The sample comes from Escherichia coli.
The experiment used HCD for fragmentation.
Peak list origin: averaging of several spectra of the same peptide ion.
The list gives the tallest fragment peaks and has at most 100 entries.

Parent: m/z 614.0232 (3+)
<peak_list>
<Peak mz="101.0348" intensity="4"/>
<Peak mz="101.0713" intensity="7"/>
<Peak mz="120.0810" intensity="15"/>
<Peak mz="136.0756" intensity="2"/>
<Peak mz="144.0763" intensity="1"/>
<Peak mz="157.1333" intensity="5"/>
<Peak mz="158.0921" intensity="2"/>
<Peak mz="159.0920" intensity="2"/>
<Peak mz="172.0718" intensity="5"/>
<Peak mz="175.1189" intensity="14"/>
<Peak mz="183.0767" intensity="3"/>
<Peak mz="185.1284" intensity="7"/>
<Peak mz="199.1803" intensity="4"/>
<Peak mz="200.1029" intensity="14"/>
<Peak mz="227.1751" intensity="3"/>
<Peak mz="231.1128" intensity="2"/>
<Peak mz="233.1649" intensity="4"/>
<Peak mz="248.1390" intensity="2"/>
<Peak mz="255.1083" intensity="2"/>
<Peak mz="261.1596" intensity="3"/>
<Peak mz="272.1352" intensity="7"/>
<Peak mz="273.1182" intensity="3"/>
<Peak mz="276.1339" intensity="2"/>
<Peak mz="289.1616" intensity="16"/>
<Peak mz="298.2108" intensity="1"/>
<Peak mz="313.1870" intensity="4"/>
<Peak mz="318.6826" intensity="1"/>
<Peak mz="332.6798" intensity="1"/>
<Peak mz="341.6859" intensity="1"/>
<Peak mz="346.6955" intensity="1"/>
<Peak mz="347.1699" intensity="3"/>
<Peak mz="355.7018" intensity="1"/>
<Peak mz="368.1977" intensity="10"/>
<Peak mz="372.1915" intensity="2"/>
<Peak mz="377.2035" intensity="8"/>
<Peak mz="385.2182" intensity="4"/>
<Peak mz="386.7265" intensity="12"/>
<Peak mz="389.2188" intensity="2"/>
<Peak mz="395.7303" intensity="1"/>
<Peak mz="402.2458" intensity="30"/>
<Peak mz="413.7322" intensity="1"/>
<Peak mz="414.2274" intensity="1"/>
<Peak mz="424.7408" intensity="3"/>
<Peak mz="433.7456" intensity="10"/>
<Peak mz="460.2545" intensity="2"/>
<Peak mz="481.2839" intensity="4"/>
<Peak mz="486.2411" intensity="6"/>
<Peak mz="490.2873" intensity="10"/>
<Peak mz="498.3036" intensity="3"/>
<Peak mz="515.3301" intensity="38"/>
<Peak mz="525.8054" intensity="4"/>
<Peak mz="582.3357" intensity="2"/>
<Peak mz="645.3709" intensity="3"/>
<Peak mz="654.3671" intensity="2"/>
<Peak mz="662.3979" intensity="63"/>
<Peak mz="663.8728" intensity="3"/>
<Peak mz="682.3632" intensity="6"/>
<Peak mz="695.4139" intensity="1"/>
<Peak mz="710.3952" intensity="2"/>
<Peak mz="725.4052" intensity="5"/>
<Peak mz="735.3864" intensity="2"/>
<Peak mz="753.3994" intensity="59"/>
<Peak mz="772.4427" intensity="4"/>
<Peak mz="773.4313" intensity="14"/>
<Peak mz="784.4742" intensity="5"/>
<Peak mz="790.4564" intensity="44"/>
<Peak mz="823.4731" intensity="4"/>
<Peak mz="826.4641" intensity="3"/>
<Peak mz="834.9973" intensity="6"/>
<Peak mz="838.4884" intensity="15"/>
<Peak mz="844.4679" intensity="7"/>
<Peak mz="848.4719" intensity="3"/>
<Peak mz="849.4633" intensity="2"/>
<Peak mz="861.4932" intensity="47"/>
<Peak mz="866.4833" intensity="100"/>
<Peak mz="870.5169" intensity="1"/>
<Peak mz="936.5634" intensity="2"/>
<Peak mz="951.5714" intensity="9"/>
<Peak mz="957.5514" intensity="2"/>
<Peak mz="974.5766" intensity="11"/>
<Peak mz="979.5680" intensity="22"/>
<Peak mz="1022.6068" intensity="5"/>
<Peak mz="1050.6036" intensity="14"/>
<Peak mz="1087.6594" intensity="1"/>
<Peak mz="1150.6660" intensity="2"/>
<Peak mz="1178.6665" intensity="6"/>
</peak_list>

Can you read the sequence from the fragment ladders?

Precursor: m/z 614.0232; charge: 3+; neutral mass: 1839.048 Da.

Here is the y series, read from the C-terminus and starting from water plus a proton (19.018):
y1 175.1189: +156.1011 = R
y2 289.1616: +114.0427 = N
y3 402.2458: +113.0842 = L/I
y4 515.3301: +113.0843 = L/I
y5 662.3979: +147.0678 = F
y6 790.4564: +128.0585 = Q
y7 861.4932: +71.0368 = A
y8 974.5766: +113.0834 = L/I
y9 1087.6594: +113.0828 = L/I
MH+ minus the last y ion: 752.40 = a gap (residues unknown)

With a proton (1.007) as the starting point, the b ladder from the N-terminus reads:
b1 101.0348: +100.0275 = G with the terminal +43.01
b2 172.0718: +71.0370 = A
b3 273.1182: +101.0464 = T
b5 486.2411: +213.1229 = a gap that may be G + R, or N + V (this step gives no order)
b7 682.3632: +196.1221 = a gap that may be P + V (this step gives no order)
b8 753.3994: +71.0362 = A
b9 866.4833: +113.0839 = L/I
b10 979.5680: +113.0847 = L/I
b11 1050.6036: +71.0356 = A
b12 1178.6665: +128.0629 = Q

Together the steps give [+43.0058]-GAT<gap 213.1229><gap 196.1221>ALLAQFLLNR, with each open stretch written as its mass. I and L are not distinguished.

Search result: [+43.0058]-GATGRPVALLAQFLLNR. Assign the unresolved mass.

213.1229 Da is GR, whose residues add up to 213.123.
196.1221 Da is PV, whose residues add up to 196.121.
Total: 1839.048 Da calculated, 1839.048 Da from the precursor.

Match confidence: 99%
Assignments: 101.0348 b1, 101.0713 imm(Q), 120.0810 imm(F), 144.0763 a2, 157.1333 internal AL-CO, 158.0921 y1-NH3, 172.0718 b2, 175.1189 y1, 185.1284 internal AL, 199.1803 internal LL-CO, 200.1029 internal AQ, 227.1751 internal LL, 233.1649 internal FL-CO, 248.1390 internal QF-CO, 255.1083 b3-H2O, 261.1596 internal FL, 272.1352 y2-NH3, 273.1182 b3, 276.1339 internal QF, 289.1616 y2, 298.2108 internal ALL, 313.1870 internal LAQ, 332.6798 b7-H2O++, 341.6859 b7++, 347.1699 internal AQF, 368.1977 b8-H2O++, 377.2035 b8++, 385.2182 y3-NH3, 389.2188 internal QFL, 395.7303 y6++, 402.2458 y3, 424.7408 b9-H2O++, 433.7456 b9++, 460.2545 internal LAQF, 481.2839 b10-H2O++, 486.2411 b5, 490.2873 b10++, 498.3036 y4-NH3, 515.3301 y4, 525.8054 b11++, 645.3709 y5-NH3, 654.3671 b13-H2O++, 662.3979 y5, 682.3632 b7, 725.4052 a8, 735.3864 b8-H2O, 753.3994 b8, 773.4313 y6-NH3, 784.4742 y14++, 790.4564 y6, 834.9973 y15++, 838.4884 a9, 844.4679 y7-NH3, 848.4719 b9-H2O, 849.4633 b9-NH3, 861.4932 y7, 866.4833 b9, 870.5169 y16++, 951.5714 a10, 957.5514 y8-NH3, 974.5766 y8, 979.5680 b10, 1022.6068 a11, 1050.6036 b11, 1087.6594 y9, 1150.6660 a12, 1178.6665 b12